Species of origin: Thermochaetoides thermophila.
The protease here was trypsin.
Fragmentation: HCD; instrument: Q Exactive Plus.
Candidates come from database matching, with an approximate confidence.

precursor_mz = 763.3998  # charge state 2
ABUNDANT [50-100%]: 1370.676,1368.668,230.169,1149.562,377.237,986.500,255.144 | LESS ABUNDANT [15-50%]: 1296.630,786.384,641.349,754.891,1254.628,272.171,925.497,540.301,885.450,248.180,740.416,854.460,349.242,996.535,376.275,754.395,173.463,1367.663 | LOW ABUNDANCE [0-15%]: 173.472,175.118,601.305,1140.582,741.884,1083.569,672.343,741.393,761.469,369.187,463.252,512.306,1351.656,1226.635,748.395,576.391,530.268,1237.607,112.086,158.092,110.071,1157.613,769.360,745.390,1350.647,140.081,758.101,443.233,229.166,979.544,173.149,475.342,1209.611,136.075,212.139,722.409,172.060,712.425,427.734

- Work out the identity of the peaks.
  175.118 y1, 272.171 y2, 443.233 y4, 530.268 y5, 601.305 y6, 672.343 y7, 786.384 y8, 885.450 y9, 986.500 y10, 1149.562 y11, 377.237 b1, 540.301 b2, 641.349 b3, 740.416 b4, 854.460 b5, 925.497 b6, 996.535 b7, 1083.569 b8, 1140.582 b9, 1254.628 b10, 158.092 y1-NH3, 255.144 y2-NH3, 369.187 y3-NH3, 769.360 y8-NH3, 722.409 b4-H2O, 1237.607 b10-NH3, 349.242 a1, 512.306 a2, 712.425 a4, 1226.635 a10, 754.395 p-H2O(2+), 754.891 p-NH3(2+), 112.086 imm R-NH3, 136.075 imm Y, 230.169 tag ion

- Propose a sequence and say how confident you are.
  [TMT6plex]-FYTVNAASGNPR (99%)

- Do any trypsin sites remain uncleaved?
  No missed cleavages.

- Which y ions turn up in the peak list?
  y1, y2, y4, y5, y6, y7, y8, y9, y10 and y11.

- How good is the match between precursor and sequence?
  The m/z calculates to 763.4017, so the error is -2.4 ppm.